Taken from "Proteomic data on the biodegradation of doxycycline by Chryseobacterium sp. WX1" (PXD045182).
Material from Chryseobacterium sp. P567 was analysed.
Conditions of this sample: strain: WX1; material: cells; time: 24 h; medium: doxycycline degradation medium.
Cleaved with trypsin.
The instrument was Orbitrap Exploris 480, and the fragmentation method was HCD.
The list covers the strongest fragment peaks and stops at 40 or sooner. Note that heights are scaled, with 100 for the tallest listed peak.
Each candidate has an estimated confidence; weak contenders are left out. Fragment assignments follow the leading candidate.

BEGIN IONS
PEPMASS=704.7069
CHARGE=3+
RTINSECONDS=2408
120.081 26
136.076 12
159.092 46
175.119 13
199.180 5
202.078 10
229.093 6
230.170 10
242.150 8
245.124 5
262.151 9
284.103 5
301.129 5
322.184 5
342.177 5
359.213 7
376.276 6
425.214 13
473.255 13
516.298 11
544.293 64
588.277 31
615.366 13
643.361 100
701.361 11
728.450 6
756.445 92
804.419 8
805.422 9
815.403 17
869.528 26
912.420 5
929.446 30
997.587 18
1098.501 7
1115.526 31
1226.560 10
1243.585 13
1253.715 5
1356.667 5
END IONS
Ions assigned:
y1 +R: 175.119
y2 +S: 262.151
y3 +Y: 425.214
y4 +Y: 588.277
y5 +I: 701.361
y6 +N: 815.403
y7 +N: 929.446
y8 +W: 1115.526
y9 +Q: 1243.585
y10 +L: 1356.667
b1 +(+229.16)-E: 359.213
b2 +N: 473.255
b3 +A: 544.293
b4 +V: 643.361
b5 +L: 756.445
b6 +L: 869.528
b7 +Q: 997.587
y2-NH3: 245.124
y5-H2O++: 342.177
y7-NH3: 912.420
y8-NH3: 1098.501
y9-NH3: 1226.560
a3: 516.298
a4: 615.366
a5: 728.450
internal NN: 229.093
internal LQ: 242.150
internal WN: 301.129
imm Y: 136.076
imm W: 159.092
intact tag: 230.170
Call: (+229.16)-ENAVLLQWNNIYYSR (0.99)
Modified residues: a TMT 6/10/11-plex tag on the N-terminus; Intensity explained: 89%; Bonds covered: 14 of 14; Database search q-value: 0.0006; Neutral mass: 2111.099 Da; Stretches of unproven order: none